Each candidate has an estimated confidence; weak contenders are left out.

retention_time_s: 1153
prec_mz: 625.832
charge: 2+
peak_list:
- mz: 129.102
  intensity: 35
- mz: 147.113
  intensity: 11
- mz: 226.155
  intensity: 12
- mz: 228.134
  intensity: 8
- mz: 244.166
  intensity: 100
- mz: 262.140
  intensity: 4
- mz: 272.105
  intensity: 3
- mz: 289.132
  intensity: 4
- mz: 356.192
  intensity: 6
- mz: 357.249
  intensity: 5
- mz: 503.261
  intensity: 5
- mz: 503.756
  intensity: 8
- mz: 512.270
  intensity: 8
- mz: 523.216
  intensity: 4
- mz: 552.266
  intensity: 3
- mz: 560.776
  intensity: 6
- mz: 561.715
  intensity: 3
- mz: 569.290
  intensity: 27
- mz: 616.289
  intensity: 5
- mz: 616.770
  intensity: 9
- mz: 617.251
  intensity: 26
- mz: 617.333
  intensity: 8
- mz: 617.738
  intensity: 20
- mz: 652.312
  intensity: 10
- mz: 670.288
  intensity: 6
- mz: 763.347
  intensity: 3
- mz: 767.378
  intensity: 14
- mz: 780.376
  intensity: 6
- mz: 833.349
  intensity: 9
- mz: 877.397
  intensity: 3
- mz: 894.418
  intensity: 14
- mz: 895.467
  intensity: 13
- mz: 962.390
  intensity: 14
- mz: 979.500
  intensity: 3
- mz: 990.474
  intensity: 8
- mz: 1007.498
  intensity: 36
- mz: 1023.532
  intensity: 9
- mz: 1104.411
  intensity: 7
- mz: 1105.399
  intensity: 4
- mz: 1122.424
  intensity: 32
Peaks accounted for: 147.113: y1 +K | 244.166: y2 +P | 357.249: y3 +I | 767.378: y6 +C[Carbamidomethyl]SY | 895.467: y7 +K | 1023.532: y8 +Q | 512.270: y8++ | 569.290: y9++ +N | 228.134: b2 +IN | 356.192: b3 +Q | 894.418: b7 | 1007.498: b8 +I | 129.102: y1-H2O | 226.155: y2-H2O | 503.261: y8-H2O++ | 503.756: y8-NH3++ | 560.776: y9-NH3++ | 877.397: b7-NH3 | 990.474: b8-NH3 | 979.500: a8 | 289.132: internal KC[Carbamidomethyl]
Candidate: INQKC[Carbamidomethyl]SYIPK - confident, 99%
Intensity explained: 66%
Neutral mass: 1249.649 Da
Stretches of unproven order: C5-Y7

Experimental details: Sample details: run type: standard. Fragmentation mode: HCD. The peptides are synthetic standards.